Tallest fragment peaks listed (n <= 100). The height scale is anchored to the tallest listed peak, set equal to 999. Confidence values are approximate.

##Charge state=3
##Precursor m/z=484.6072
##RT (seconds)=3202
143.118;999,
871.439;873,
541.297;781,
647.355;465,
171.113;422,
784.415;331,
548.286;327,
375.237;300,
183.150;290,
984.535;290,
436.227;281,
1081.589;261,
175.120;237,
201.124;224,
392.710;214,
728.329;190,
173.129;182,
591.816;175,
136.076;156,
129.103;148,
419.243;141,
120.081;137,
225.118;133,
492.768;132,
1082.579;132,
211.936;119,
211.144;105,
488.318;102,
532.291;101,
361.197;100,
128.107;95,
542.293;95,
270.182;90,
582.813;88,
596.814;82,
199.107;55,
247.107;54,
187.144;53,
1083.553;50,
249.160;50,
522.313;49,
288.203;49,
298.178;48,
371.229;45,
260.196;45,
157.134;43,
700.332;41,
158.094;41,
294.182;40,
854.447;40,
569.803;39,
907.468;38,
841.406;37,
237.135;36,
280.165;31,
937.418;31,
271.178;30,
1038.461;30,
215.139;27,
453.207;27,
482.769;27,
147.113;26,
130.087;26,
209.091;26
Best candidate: GLVTPLSHVEMIR - 99%
Precursor error: +2.2 ppm | Bond coverage: 11 of 12
Peaks accounted for:
| m/z | ion |
|---|---|
| 175.120 | y1 |
| 288.203 | y2 |
| 419.243 | y3 |
| 548.286 | y4 |
| 647.355 | y5 |
| 784.415 | y6 |
| 392.710 | y6²⁺ |
| 871.439 | y7 |
| 436.227 | y7²⁺ |
| 984.535 | y8 |
| 492.768 | y8²⁺ |
| 1081.589 | y9 |
| 541.297 | y9²⁺ |
| 591.816 | y10²⁺ |
| 171.113 | b2 |
| 270.182 | b3 |
| 371.229 | b4 |
| 582.813 | b11²⁺ |
| 158.094 | y1-NH3 |
| 271.178 | y2-NH3 |
| 532.291 | y9-H2O²⁺ |
| 143.118 | a2 |
| 173.129 | int VT-CO |
| 183.150 | int PL-CO |
| 199.107 | int TP |
| 201.124 | int VT |
| 211.144 | int PL |
| 237.135 | int HV |
| 280.165 | int VTP-H2O |
| 298.178 | int VTP |
| 453.207 | int SHVE |

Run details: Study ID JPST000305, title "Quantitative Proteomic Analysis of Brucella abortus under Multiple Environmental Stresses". In terms of species, the sample is from Brucella abortus. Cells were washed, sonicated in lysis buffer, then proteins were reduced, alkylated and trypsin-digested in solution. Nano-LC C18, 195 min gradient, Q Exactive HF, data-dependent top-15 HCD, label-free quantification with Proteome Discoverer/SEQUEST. Experimental condition: strain: 104-M; material: cells. For digestion, trypsin was used.